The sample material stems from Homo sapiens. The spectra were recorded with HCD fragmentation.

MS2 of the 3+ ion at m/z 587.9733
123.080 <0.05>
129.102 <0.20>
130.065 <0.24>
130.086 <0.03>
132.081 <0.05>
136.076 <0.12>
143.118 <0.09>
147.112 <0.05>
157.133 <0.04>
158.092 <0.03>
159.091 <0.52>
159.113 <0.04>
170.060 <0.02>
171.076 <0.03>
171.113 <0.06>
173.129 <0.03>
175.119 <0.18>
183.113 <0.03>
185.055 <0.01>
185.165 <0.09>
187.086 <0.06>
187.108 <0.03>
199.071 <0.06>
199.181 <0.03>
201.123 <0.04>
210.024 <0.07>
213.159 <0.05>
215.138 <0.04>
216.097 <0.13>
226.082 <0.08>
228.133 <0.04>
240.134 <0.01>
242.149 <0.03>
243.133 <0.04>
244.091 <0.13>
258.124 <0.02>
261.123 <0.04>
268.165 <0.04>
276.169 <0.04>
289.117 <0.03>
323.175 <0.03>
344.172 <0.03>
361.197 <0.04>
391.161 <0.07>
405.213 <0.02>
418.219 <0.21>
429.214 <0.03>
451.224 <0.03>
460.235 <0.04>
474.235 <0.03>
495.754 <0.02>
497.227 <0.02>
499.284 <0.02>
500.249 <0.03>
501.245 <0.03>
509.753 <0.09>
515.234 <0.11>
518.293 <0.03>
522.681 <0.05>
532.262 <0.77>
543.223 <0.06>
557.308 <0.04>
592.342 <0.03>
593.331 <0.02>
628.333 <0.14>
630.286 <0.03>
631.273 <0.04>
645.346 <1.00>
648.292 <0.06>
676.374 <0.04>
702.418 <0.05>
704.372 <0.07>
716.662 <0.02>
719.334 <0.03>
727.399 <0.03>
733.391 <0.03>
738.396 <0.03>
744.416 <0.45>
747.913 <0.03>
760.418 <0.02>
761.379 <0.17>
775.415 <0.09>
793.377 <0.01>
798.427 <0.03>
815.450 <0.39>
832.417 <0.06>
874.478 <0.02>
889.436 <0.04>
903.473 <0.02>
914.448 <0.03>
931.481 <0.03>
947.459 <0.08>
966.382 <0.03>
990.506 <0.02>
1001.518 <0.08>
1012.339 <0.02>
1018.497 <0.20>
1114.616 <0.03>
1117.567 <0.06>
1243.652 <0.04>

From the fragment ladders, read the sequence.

Precursor neutral mass is 1760.898 Da (m/z 587.9733, charge state 3+).

From a start of water plus a proton (19.018), the y ions read from the C-terminal end:
y1 175.119: +156.101 = R
y2 361.197: +186.078 = W
y3 418.219: +57.022 = G
y4 532.262: +114.043 = N
y5 645.346: +113.084 = L/I
y6 744.416: +99.070 = V
y7 815.450: +71.034 = A
y8 1001.518: +186.068 = W
y9 1114.616: +113.098 = L/I
y10 1243.652: +129.036 = E
From the last y ion to the intact peptide (MH+): 518.25 = residues not identified by this step

b fragments, read from the N-terminus, starting with one proton (1.007):
b2 244.091: +243.084 = possibly D + Q, or E + N, or G + W (order not shown)
b3 391.161: +147.070 = F
b5 648.292: +257.131 = possibly A + W, or E + K, or R + T (order not shown)
b6 761.379: +113.087 = L/I
b7 947.459: +186.080 = W
b8 1018.497: +71.038 = A
b9 1117.567: +99.070 = V

The complement of y 1243.652 lies 128.10 from b 391.161: K

So far the sequence reads <gap 243.084>FKELWAVLNGWR, with masses in place of the unread parts. L = Leu or Ile.

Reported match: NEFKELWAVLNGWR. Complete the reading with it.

NE weighs 243.086, for the gap of 243.084.
Its calculated mass is 1760.900 Da, and the precursor gives 1760.898.

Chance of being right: 0.99
Peak identities:
143.118 → internal AV-CO
158.092 → y1-NH3
159.091 → W immonium
171.113 → internal AV
175.119 → y1
185.165 → internal VL-CO
213.159 → internal VL
215.138 → internal EL-CO
216.097 → a2
226.082 → b2-H2O
228.133 → internal LN
243.133 → internal EL
244.091 → b2
258.124 → y4-NH3++
276.169 → internal FK
323.175 → y5++
344.172 → y2-NH3
361.197 → y2
391.161 → b3
405.213 → internal EFK
418.219 → y3
429.214 → internal ELW
474.235 → b7++
500.249 → internal ELWA
501.245 → b4-H2O
509.753 → b8++
515.234 → y4-NH3
518.293 → internal FKEL
532.262 → y4
557.308 → internal KELW
630.286 → b5-H2O
631.273 → b5-NH3
645.346 → y5
648.292 → b5
733.391 → a6
744.416 → y6
761.379 → b6
798.427 → y7-NH3
815.450 → y7
947.459 → b7
990.506 → a8
1001.518 → y8
1018.497 → b8
1114.616 → y9
1117.567 → b9
1243.652 → y10